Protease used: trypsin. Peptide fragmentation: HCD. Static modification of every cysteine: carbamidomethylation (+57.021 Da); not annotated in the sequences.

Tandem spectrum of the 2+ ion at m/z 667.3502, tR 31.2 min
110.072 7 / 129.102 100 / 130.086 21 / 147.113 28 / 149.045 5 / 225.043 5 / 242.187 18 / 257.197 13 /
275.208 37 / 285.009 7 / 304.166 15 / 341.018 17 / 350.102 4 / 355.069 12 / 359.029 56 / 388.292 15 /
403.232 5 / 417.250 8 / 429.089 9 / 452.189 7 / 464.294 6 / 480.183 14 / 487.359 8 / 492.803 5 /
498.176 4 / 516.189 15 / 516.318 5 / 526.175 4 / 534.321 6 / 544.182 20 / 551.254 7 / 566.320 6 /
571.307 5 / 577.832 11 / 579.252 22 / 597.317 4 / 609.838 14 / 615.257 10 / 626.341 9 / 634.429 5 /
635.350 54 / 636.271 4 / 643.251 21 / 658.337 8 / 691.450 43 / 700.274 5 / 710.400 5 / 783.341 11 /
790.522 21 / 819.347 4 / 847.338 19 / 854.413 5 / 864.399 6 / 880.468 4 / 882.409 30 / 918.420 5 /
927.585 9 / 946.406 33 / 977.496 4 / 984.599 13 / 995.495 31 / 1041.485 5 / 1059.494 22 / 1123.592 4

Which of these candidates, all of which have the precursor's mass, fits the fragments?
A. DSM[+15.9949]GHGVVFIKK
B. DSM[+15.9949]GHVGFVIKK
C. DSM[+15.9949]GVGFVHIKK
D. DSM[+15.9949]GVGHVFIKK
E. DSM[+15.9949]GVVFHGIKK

Candidate B. The number of matched b and y ions is 16 for A, 20 for B, 12 for C, 14 for D and 12 for E.

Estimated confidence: 99%
Fragment ions:
| m/z | ion |
|---|---|
| 110.072 | immonium H |
| 129.102 | y1-H2O |
| 130.086 | y1-NH3 |
| 147.113 | y1 |
| 242.187 | internal IK |
| 257.197 | y2-H2O |
| 275.208 | y2 |
| 304.166 | internal VGF |
| 350.102 | b3 |
| 388.292 | y3 |
| 403.232 | internal VGFV |
| 417.250 | internal GFVI |
| 464.294 | y8²⁺ |
| 480.183 | b5-CH4SO |
| 487.359 | y4 |
| 492.803 | y9²⁺ |
| 516.189 | a5 |
| 526.175 | b5-H2O |
| 534.321 | y10-CH4SO²⁺ |
| 544.182 | b5 |
| 566.320 | y10²⁺ |
| 579.252 | b6-CH4SO |
| 609.838 | y11²⁺ |
| 615.257 | a6 |
| 634.429 | y5 |
| 635.350 | parent-CH4SO²⁺ |
| 636.271 | b7-CH4SO |
| 643.251 | b6 |
| 691.450 | y6 |
| 700.274 | b7 |
| 783.341 | b8-CH4SO |
| 790.522 | y7 |
| 819.347 | a8 |
| 847.338 | b8 |
| 882.409 | b9-CH4SO |
| 918.420 | a9 |
| 927.585 | y8 |
| 946.406 | b9 |
| 984.599 | y9 |
| 995.495 | b10-CH4SO |
| 1041.485 | b10-H2O |
| 1059.494 | b10 |
| 1123.592 | b11-CH4SO |